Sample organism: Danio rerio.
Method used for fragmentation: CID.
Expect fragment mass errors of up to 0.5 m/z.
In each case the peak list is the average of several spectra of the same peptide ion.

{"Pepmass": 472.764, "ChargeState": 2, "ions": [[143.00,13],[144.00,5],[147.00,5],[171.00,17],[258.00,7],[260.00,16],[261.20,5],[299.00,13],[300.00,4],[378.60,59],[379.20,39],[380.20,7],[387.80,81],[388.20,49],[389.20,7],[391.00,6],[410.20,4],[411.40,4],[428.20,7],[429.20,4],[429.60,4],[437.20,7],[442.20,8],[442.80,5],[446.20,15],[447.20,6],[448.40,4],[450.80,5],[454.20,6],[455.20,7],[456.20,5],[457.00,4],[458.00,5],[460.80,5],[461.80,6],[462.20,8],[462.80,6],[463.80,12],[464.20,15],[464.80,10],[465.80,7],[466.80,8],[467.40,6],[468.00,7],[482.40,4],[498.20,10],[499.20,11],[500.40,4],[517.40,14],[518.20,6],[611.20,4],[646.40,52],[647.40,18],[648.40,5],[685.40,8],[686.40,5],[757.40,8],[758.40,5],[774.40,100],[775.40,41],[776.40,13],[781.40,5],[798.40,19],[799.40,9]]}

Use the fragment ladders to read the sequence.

The precursor sits at m/z 472.764 with charge 2+, so the neutral mass is 943.513 Da.

The y series goes from the C-terminus, and its starting value is water plus a proton (19.018):
y1 147.00: +127.98 = K/Q
y2 260.00: +113.00 = L/I
y3 446.20: +186.20 = W
y4 517.40: +71.20 = A
y5 646.40: +129.00 = E
y6 774.40: +128.00 = K/Q
The gap from the last y ion to the whole peptide (MH+) is 170.12, which corresponds to a mass that would fit A + V, or G + L/I

The b ions, taken from the N-terminus, build up from a proton (1.007):
b2 171.00: +169.99 = a mass that would fit A + V, or G + L/I
b3 299.00: +128.00 = K/Q
b5 499.20: +200.20 = a mass that would fit A + E, or C + P, or L/I + S, or T + V
b6 685.40: +186.20 = W
b7 798.40: +113.00 = L/I
From the last b ion to the whole peptide (MH+ - H2O): 128.11 = K/Q

These singly charged ions give only part of the sequence: {169.99}(K/Q)EAWL(K/Q). L stands for leucine or isoleucine, which have the same mass.

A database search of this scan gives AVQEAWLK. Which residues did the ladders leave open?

AV accounts for the 169.99 gap (calc. 170.106).
The whole peptide comes to 943.513 Da, against 943.513 measured.

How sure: 0.99
Identified fragments:
143.00 → a2+
147.00 → y1+
171.00 → b2+
260.00 → y2+
299.00 → b3+
387.80 → y6++
410.20 → b4-H2O+
446.20 → y3+
447.20 → y3+ M+1
463.80 → p-H2O++
499.20 → b5+
517.40 → y4+
646.40 → y5+
647.40 → y5+ M+1
685.40 → b6+
757.40 → y6-NH3+
758.40 → y6-NH3+ M+1
774.40 → y6+
775.40 → y6+ M+1
781.40 → b7-NH3+
798.40 → b7+
799.40 → b7+ M+1